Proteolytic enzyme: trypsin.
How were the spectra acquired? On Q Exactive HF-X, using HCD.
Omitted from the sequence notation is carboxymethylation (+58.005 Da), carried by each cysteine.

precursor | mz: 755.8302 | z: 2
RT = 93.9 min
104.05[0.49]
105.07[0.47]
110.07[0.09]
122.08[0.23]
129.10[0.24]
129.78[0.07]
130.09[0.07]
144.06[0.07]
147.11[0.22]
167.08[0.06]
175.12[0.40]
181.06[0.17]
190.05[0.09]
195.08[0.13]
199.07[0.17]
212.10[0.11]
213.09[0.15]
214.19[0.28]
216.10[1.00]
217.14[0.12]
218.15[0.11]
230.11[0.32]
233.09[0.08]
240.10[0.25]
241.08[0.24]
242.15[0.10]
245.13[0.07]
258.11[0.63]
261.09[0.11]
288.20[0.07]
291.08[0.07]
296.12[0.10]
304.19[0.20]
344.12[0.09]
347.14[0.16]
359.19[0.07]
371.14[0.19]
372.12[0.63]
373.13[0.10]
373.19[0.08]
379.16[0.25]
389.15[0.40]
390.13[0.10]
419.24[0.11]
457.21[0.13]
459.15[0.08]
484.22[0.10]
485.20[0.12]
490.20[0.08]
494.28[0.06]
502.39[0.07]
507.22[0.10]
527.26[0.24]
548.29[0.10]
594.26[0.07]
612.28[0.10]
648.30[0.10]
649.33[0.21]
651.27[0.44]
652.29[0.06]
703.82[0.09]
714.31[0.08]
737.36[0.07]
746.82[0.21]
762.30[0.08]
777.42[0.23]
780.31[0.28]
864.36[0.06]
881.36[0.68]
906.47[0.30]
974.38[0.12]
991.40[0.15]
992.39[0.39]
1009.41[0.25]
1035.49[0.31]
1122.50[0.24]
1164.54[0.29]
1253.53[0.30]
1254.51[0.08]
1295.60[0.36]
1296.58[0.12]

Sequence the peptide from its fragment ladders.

Since the precursor at m/z 755.8302 has charge 2+, its neutral mass is 1509.646 Da.

y series, C-terminal residue first, counted from water plus a proton (19.018):
y1 147.11: +128.09 = K
y2 218.15: +71.04 = A
y3 379.16: +161.01 = C(+58.01)
y4 507.22: +128.06 = Q
y5 594.26: +87.04 = S
y6 651.27: +57.01 = G
y7 780.31: +129.04 = E
y8 881.36: +101.05 = T
y9 1009.41: +128.05 = Q
y10 1122.50: +113.09 = L/I
y11 1253.53: +131.03 = M
Intact peptide (MH+) less the final y ion: 257.12 = a gap that could be A + W, or E + K

b series, N-terminal end first, starting from the mass of a proton (1.007):
b2 258.11: +257.10 = a gap that could be A + W, or E + Q
b3 389.15: +131.04 = M

Partial sequence: [gap 257.10]MLQTEGSQCAK. Each L may be isoleucine.

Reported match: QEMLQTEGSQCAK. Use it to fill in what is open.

257.10: QE, 257.101 by calculation
Whole peptide: calculated 1509.644 Da, measured 1509.646.

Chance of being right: 0.99
Marked peaks: 881.36 (y8); 258.11 (b2); 372.12 (b3-NH3); 104.05 (immonium M); 651.27 (y6); 389.15 (b3); 992.39 (y9-NH3); 230.11 (a2); 1253.53 (y11); 780.31 (y7); 240.10 (b2-H2O); 379.16 (y3); 1009.41 (y9); 129.10 (y1-H2O); 241.08 (b2-NH3); 1122.50 (y10); 147.11 (y1); 746.82 (parent-H2O 2+); 371.14 (b3-H2O); 991.40 (y9-H2O); 217.14 (ML-CO internal); 485.20 (b4-NH3); 261.09 (EM internal); 218.15 (y2); 507.22 (y4); 612.28 (b5-H2O); 242.15 (LQ internal); 484.22 (b4-H2O); 233.09 (EM-CO internal); 762.30 (y7-H2O); 490.20 (y4-NH3); 714.31 (b6-NH3); 373.19 (MLQ internal); 130.09 (y1-NH3); 245.13 (ML internal); 594.26 (y5)
Probably mixed in: SQMEEEKTEMIR (2+), giving 175.12 (y1); 216.10 (b2); 288.20 (y2); 347.14 (b3); 419.24 (y3); 548.29 (y4); 649.33 (y5); 777.42 (y6); 906.47 (y7)